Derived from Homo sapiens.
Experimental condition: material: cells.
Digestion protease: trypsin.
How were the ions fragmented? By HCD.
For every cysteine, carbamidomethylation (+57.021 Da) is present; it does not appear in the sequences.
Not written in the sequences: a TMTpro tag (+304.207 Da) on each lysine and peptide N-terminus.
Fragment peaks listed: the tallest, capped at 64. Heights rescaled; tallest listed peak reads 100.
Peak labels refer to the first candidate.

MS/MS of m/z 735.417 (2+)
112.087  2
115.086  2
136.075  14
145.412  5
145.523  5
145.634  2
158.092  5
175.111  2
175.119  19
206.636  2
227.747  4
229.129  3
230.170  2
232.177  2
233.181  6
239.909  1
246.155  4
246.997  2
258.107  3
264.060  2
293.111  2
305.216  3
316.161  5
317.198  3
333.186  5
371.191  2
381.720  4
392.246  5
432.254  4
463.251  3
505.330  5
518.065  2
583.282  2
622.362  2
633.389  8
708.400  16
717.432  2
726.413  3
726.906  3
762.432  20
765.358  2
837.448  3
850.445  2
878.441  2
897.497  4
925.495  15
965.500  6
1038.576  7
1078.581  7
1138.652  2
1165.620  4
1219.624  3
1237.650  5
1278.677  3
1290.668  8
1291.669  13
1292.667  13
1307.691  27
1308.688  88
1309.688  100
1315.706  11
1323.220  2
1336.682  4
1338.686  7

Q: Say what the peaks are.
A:
y1 +R: 175.119
y2 +A: 246.155
y3 +S: 333.186
y4 +V: 432.254
y6 +YI: 708.400
y7 +E: 837.448
y8 +Q: 965.500
y9 +L: 1078.581
b1 +S: 392.246
b2 +L: 505.330
b3 +Q: 633.389
b4 +E: 762.432
b5 +Y: 925.495
b6 +I: 1038.576
y1-NH3: 158.092
y2-NH3: 229.129
y3-NH3: 316.161
b9-NH3: 1278.677
a5: 897.497
precursor-H2O^2+: 726.413
precursor-NH3^2+: 726.906
internal LQE: 371.191
internal YIVS: 463.251
immonium R-NH3: 112.087
immonium Y: 136.075
whole tag: 305.216

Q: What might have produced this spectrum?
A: SLQEYIVSAR (confidence 99%)

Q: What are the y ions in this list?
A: y1, y2, y3, y4, y6, y7, y8 and y9.

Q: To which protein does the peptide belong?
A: Glycerol-3-phosphate acyltransferase 2, mitochondrial (GPAT2, Q6NUI2), residues 383 to 392.

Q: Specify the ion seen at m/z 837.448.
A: m/z 837.448 is y7: the last 7 residues (EYIVSAR), charge 1+.

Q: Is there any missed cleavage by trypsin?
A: No site was missed.